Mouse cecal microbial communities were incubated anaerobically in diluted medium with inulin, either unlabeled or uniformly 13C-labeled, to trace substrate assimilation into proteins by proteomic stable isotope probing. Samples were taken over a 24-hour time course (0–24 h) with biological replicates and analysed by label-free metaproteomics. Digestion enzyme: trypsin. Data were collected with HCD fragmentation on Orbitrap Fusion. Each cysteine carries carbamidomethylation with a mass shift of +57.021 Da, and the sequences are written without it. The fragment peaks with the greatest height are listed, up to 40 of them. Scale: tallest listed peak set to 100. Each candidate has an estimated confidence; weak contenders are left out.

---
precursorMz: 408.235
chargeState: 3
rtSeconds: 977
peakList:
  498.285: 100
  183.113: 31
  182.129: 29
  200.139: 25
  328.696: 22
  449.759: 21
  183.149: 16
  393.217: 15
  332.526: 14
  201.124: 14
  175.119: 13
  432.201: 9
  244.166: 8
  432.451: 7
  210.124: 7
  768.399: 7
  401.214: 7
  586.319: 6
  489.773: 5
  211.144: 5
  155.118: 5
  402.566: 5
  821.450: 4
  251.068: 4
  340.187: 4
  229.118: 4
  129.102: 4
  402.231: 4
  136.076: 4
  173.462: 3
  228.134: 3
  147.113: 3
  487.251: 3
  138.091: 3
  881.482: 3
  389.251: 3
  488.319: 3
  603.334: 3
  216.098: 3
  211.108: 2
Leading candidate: QVPIEVRPER
Posterior probability: 0.99
Elemental formula: C53H91N17O16
Theoretical neutral mass: 1221.6830 Da
Share of listed intensity explained: 69%
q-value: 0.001
Neutral mass: 1221.683 Da
Residues the ladder does not order: Q1-V2, V6-R7, P8-E9
Peak labels: y8++ = 498.285; a2 = 200.139; y5++ = 328.696; y7++ = 449.759; internal PI-CO = 183.149; y6++ = 393.217; y8+++ = 332.526; internal EV-CO = 201.124; y1 = 175.119; b2-H2O = 210.124; y6-NH3 = 768.399; y3 = 401.214; y8-NH3++ = 489.773; internal PI = 211.144; precursor-H2O+++ 13C = 402.566; internal PIE = 340.187; internal EV = 229.118; precursor-H2O+++ = 402.231; b2 = 228.134; y7-NH3 = 881.482; b2-NH3 = 211.108